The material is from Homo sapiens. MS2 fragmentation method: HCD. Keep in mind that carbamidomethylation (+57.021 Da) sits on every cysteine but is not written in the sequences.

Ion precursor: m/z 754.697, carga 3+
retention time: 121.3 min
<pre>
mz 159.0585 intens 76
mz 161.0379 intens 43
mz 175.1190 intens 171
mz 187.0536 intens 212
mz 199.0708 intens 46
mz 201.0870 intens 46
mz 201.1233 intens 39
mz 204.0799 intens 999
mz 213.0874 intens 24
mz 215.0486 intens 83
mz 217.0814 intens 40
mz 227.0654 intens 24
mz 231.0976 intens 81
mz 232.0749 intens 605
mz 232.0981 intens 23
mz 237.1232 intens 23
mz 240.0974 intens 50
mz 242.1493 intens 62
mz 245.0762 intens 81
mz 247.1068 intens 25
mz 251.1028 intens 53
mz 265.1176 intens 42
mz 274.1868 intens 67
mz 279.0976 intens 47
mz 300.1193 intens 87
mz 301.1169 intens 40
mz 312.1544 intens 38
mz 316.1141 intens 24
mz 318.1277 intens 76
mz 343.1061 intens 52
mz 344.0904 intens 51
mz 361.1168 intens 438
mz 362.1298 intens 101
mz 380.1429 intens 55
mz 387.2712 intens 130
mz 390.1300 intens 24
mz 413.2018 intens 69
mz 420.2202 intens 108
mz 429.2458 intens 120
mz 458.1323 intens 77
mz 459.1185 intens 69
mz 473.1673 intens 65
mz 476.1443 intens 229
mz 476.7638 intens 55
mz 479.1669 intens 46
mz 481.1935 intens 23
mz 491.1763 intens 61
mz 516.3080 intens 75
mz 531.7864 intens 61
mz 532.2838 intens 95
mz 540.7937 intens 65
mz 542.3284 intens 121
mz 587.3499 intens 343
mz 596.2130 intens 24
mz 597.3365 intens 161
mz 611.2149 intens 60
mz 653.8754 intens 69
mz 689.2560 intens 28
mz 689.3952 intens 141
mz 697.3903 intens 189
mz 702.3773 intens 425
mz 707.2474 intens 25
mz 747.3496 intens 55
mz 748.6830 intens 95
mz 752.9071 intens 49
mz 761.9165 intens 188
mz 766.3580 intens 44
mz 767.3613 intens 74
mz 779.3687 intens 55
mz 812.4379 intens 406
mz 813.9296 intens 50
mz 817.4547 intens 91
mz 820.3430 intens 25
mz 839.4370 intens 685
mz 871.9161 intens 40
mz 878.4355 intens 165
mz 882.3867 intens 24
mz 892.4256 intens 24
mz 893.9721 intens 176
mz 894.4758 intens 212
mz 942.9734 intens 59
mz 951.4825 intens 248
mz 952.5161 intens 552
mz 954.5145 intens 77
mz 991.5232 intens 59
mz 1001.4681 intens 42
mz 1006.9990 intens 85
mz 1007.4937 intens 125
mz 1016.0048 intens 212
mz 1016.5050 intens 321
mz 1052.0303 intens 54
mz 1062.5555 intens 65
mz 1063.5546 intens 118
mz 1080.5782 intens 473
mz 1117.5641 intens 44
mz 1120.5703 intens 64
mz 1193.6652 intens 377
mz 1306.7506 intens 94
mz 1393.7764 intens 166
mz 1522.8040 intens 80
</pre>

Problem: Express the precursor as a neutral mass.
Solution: It comes to 2261.069 Da, via (m/z − 1.00728) × 3.

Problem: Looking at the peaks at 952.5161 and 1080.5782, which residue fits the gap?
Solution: It works out to 128.0621, which fits glutamine (Q) (residue mass 128.0586).

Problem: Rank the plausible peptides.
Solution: CAEDYTESLLQLHDAEIVR
How sure: almost certain

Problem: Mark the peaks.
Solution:
175.12: y1
199.07: internal ES-H2O
201.09: internal AE
201.12: internal SL
204.08: a2
213.09: internal TE-H2O
217.08: internal ES
227.07: internal ED-H2O
231.10: internal TE
232.07: b2
232.10: internal TE isotope
237.12: internal YT-CO
242.15: internal LQ
245.08: internal ED
247.11: internal YT-H2O
251.10: internal DY-CO
265.12: internal YT
274.19: y2
279.10: internal DY
300.12: internal TES-H2O
316.11: internal AED
318.13: internal TES
343.11: b3-H2O
361.12: b3
380.14: internal DYT
387.27: y3
420.22: y7^2+
458.13: b4-H2O
476.14: b4
476.76: y8^2+
481.19: internal YTES
516.31: y4
531.79: y9-H2O^2+
532.28: y9-NH3^2+
540.79: y9^2+
587.35: y5
597.34: y10^2+
653.88: y11^2+
697.39: y12^2+
702.38: y6
752.91: y13-H2O^2+
761.92: y13^2+
812.44: y14^2+
839.44: y7
893.97: y15^2+
894.48: y15^2+ isotope
942.97: y16-NH3^2+
951.48: y16^2+
952.52: y8
1007.00: y17-H2O^2+
1007.49: y17-NH3^2+
1016.00: y17^2+
1016.51: y17^2+ isotope
1063.55: y9-NH3
1080.58: y9
1193.67: y10
1306.75: y11
1393.78: y12